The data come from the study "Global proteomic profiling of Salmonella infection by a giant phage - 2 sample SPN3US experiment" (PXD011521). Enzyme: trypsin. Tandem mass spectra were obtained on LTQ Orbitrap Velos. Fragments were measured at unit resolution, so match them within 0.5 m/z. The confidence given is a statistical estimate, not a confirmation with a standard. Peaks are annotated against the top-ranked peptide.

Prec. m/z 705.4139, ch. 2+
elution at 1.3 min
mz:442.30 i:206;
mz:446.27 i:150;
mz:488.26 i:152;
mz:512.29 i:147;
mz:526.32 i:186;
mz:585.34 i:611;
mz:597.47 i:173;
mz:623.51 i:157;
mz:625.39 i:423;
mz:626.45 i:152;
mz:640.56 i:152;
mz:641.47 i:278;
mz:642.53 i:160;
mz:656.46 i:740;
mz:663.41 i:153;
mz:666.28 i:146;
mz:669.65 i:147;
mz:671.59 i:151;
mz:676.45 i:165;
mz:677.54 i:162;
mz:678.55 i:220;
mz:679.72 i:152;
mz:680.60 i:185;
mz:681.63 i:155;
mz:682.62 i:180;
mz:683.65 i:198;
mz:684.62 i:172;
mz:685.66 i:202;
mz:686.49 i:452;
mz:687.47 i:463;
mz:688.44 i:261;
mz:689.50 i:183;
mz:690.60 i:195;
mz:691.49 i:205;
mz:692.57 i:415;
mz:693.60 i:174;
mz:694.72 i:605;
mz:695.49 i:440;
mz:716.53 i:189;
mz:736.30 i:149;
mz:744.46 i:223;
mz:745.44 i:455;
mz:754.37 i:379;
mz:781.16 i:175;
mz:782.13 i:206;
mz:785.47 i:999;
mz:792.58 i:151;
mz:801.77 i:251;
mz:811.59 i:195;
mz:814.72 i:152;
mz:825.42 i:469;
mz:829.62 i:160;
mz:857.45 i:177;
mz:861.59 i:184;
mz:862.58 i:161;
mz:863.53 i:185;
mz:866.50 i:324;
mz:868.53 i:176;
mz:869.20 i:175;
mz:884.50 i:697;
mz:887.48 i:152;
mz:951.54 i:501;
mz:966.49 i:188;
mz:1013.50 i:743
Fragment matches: 488.26 y4; 585.34 y5; 656.46 y6; 785.47 y7; 884.50 y8; 1013.50 y9; 526.32 b5; 625.39 b6; 754.37 b7; 825.42 b8; 626.45 b6+i
Best match: LGLIEVQ[Deamidated]APILSR
Estimated probability: 70%
Also possible: LGLLEVQ[Deamidated]APILSR (15%)
Precursor neutral mass: 1408.813 Da